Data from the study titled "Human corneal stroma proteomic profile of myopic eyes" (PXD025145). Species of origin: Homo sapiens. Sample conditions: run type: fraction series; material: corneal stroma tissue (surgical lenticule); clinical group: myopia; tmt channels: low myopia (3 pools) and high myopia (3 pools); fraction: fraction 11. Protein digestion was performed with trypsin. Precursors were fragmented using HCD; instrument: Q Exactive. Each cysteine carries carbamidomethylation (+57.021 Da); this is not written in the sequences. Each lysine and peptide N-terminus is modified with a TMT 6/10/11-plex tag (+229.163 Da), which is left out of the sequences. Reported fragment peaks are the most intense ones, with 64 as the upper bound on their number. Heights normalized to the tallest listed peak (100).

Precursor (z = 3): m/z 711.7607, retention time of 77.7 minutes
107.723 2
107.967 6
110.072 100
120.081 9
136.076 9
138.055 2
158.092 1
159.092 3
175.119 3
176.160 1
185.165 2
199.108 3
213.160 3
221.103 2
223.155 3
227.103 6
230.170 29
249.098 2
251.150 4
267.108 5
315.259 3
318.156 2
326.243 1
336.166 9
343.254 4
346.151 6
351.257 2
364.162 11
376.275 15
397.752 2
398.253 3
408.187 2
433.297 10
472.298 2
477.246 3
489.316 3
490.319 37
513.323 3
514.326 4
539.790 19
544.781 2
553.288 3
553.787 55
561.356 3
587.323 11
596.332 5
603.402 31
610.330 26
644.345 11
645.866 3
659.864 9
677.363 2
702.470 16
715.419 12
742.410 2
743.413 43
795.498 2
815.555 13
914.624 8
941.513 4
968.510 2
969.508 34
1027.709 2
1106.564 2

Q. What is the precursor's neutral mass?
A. Mass (neutral) 2132.260 Da, computed as (m/z − 1.00728) × 3.

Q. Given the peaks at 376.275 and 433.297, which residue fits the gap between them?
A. For a gap of 57.022, the match is glycine (G), with residue mass 57.021.

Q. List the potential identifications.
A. IEDGVPQ[Deamidated]HLVLVLGGK
Match confidence: 95%

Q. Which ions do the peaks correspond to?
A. H immonium at 110.072; internal LV-CO at 185.165; internal PQ[Deamidated]-CO at 199.108; internal LV at 213.160; internal HL-CO at 223.155; internal PQ[Deamidated] at 227.103; tag ion at 230.170; internal HL at 251.150; internal Q[Deamidated]H at 267.108; a1 at 315.259; internal LVL at 326.243; b1 at 343.254; internal PQ[Deamidated]H at 364.162; y1 at 376.275; y2 at 433.297; b2 at 472.298; internal PQ[Deamidated]HL at 477.246; y3 at 490.319; b8-H2O 2+ at 544.781; b8 2+ at 553.787; b3 at 587.323; y4 at 603.402; b9 2+ at 610.330; b4 at 644.345; b10 2+ at 659.864; y5 at 702.470; a5 at 715.419; b5 at 743.413; y6 at 815.555; y7 at 914.624; a7 at 941.513; b7 at 969.508; y8 at 1027.709; b8 at 1106.564

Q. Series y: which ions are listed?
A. y1, y2, y3, y4, y5, y6, y7 and y8.

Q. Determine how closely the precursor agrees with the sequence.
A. The m/z calculates to 711.7610, so the error is -0.4 ppm.

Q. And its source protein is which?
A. Collagen alpha-3(VI) chain (COL6A3, P12111), residues 1536 to 1551.